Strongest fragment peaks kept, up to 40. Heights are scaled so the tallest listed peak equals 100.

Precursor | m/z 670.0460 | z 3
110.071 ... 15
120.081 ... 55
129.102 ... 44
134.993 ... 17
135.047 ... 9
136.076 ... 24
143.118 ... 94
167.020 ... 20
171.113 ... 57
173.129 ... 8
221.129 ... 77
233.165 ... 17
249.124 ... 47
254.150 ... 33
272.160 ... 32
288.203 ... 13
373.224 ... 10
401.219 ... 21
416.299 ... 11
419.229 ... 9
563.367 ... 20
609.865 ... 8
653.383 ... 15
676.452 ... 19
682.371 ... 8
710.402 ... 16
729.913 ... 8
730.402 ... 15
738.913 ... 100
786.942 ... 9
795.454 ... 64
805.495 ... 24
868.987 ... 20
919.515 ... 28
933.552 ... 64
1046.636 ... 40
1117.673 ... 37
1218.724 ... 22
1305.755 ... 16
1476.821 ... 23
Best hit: AVTFIGNSTAIQELFKRI
Confidence in the match: 99%
Error: +0.4 ppm; Share of listed intensity explained: 85%; Bonds covered: 15 of 17; Protein match: Tubulin beta chain (TUBB, P07437); Precursor neutral mass: 2007.116 Da
Fragment ions:
  738.913 y13²⁺
  143.118 a2
  221.129 internal TF-CO
  933.552 y7
  795.454 y14²⁺
  171.113 b2
  120.081 Imm-F
  249.124 internal TF
  1046.636 y8
  1117.673 y9
  254.150 b3-H2O
  272.160 b3
  919.515 y16²⁺
  805.495 y6
  1476.821 y13
  1218.724 y10
  401.219 b4-H2O
  563.367 y4
  868.987 y15²⁺
  676.452 y5
  710.402 y12²⁺
  1305.755 y11
  730.402 y13-NH3²⁺
  653.383 y11²⁺
  288.203 y2
  416.299 y3
  786.942 y14-NH3²⁺
  419.229 b4
  729.913 y13-H2O²⁺
  609.865 y10²⁺

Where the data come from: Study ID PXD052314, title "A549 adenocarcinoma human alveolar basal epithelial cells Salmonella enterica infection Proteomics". Organisms in this study: Escherichia coli and Homo sapiens. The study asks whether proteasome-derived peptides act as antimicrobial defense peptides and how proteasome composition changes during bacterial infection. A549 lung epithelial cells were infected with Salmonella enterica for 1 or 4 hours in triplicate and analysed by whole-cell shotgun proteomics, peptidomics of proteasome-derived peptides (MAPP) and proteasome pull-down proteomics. Sample conditions: strain: A549; material: cells. Digestion: none; peptides measured without protease treatment. MS instrument: Orbitrap Exploris 480 | fragmentation: HCD.